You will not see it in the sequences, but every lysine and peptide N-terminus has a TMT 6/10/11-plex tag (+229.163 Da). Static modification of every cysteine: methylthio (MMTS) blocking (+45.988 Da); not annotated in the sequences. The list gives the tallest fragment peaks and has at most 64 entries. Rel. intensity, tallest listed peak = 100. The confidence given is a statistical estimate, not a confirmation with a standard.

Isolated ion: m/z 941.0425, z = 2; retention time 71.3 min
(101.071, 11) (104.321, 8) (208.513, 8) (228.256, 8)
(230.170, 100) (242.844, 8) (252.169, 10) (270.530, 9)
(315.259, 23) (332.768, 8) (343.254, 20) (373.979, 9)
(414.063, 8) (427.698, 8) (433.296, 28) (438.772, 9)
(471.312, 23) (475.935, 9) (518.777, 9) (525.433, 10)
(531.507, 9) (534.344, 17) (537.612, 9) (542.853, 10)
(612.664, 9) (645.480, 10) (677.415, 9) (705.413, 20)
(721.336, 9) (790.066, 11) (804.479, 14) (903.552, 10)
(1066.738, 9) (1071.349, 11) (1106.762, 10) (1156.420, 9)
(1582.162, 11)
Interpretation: IQSFVVEDTVTGK - high, 99%
Theoretical neutral mass: 1880.0661 Da
Precursor error: +2.3 ppm
Explained intensity: 53%
Bond coverage: 7 of 12
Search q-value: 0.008
Source protein: RNA helicase (RIGI, G1TR23)
Residues: 918-930
Organism: Oryctolagus cuniculus
Precursor neutral mass: 1880.070 Da
Order taken from the database: S3-F4, E7-V10, G12-K13
Matched peaks:
* 230.170 = tag ion
* 433.296 = y2+
* 315.259 = a1+
* 471.312 = b2+
* 343.254 = b1+
* 705.413 = b4+
* 534.344 = y3+
* 804.479 = b5+
* 101.071 = imm Q
* 903.552 = b6+
* 677.415 = a4+

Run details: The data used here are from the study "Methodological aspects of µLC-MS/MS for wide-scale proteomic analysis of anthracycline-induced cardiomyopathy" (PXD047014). Sample: Oryctolagus cuniculus. Sample conditions: strain: New Zealand White; material: left ventricular myocardium; tmt channels: daunorubicin-treated and saline control, 3 animals each. The proteins had been digested by trypsin. For these measurements the instrument was Q Exactive and fragmentation was done by HCD.